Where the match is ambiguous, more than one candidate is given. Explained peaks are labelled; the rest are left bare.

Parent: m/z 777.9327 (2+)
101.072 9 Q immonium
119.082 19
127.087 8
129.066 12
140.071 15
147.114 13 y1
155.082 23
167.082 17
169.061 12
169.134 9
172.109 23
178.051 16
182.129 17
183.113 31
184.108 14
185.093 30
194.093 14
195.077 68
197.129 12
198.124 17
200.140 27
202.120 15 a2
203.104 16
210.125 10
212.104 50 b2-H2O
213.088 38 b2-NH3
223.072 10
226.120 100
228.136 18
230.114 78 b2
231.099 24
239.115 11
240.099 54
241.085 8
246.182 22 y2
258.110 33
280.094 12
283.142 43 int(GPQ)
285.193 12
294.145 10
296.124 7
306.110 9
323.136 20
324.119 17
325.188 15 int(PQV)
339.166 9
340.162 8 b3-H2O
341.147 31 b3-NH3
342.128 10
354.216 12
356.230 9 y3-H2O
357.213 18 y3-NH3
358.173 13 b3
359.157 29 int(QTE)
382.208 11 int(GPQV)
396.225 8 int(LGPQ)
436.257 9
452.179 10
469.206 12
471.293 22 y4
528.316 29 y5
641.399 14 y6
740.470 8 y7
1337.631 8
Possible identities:
  TQQTEQVVLGPQVK (prob. 0.99)
Modifications: none
Elemental formula: C67H115N19O23
Calculated monoisotopic mass: 1553.8413 Da
Precursor mass error: +6.1 ppm
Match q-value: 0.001
Protein: Small subunit ribosomal protein S14e (MGAL_10B035440, A0A8B6EGQ2)
Residues: 17-30
Observed mass: 1553.851 Da

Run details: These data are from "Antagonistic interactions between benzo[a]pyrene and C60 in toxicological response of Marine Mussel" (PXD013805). This sample is of Mytilus galloprovincialis origin. Sample details: material: digestive gland. Cleaved with trypsin. Spectrometer: LTQ Orbitrap Velos.